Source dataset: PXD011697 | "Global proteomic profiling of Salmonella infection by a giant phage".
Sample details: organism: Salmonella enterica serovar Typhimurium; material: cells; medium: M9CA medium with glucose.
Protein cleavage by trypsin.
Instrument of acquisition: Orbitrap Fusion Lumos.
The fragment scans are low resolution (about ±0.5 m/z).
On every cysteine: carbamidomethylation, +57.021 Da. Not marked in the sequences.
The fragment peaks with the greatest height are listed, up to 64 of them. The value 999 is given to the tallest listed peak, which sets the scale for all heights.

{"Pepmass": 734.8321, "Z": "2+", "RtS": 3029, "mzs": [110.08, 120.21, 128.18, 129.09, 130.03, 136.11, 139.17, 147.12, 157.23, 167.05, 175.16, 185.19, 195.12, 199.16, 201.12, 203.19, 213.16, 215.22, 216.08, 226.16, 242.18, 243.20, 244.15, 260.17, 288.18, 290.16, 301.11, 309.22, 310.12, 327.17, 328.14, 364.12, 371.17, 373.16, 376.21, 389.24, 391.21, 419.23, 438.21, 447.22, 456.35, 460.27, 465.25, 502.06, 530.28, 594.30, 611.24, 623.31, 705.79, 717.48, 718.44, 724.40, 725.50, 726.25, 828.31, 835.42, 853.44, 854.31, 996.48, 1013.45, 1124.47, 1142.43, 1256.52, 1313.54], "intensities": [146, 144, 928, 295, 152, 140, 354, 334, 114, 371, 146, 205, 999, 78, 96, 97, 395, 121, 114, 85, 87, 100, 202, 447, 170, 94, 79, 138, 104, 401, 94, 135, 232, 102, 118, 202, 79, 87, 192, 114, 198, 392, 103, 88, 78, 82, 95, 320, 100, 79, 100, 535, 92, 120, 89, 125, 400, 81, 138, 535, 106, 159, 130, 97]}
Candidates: {"[Acetyl]-LGNECETYAELK": "tentative", "[Acetyl]-LGNECETYAEIK": "doubtful"}
Observed mass: 1467.650 Da
Annotation (first sequence): {"a1": 128.18, "imm(Y)": 136.11, "y1": 147.12, "a2": 185.19, "b2-H2O": 195.12, "b2": 213.16, "y2-H2O": 242.18, "y2-NH3": 243.20, "y2": 260.17, "b3-H2O": 309.22, "b3": 327.17, "y3-H2O": 371.17, "y3": 389.24, "b4-H2O": 438.21, "b4": 456.35, "y4": 460.27, "y5": 623.31, "a6": 717.48, "y6": 724.40, "y6 iso1": 725.50, "b7-H2O": 828.31, "y7-H2O": 835.42, "y7": 853.44, "y7 iso1": 854.31, "y8-NH3": 996.48, "y8": 1013.45, "y9-H2O": 1124.47, "y9": 1142.43, "y10": 1256.52, "y11": 1313.54}